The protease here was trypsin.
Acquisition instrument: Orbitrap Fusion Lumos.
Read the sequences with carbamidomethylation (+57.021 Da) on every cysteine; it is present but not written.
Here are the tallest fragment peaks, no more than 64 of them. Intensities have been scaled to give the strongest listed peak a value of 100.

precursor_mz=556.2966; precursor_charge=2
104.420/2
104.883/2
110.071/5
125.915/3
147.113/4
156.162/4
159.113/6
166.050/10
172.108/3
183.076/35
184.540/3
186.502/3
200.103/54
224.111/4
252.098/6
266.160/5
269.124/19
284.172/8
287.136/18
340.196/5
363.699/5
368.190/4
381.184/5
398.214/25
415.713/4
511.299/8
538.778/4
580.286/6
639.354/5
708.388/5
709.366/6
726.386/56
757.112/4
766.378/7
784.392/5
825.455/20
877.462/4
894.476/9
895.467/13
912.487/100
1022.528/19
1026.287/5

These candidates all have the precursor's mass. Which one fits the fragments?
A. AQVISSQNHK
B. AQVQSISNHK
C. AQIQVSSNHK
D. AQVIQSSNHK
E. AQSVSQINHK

E, namely AQSVSQINHK. Counting the matched b and y ions gives 5 for A, 5 for B, 5 for C, 5 for D and 11 for E.

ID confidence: 99%
Assignments: 110.071 -> immonium H | 147.113 -> y(1) | 172.108 -> a(2) | 183.076 -> b(2)-NH3 | 200.103 -> b(2) | 266.160 -> y(2)-H2O | 269.124 -> b(3)-H2O | 284.172 -> y(2) | 287.136 -> b(3) | 363.699 -> y(6)++ | 368.190 -> b(4)-H2O | 381.184 -> y(3)-NH3 | 398.214 -> y(3) | 511.299 -> y(4) | 639.354 -> y(5) | 708.388 -> y(6)-H2O | 709.366 -> y(6)-NH3 | 726.386 -> y(6) | 825.455 -> y(7) | 894.476 -> y(8)-H2O | 895.467 -> y(8)-NH3 | 912.487 -> y(8) | 1022.528 -> y(9)-H2O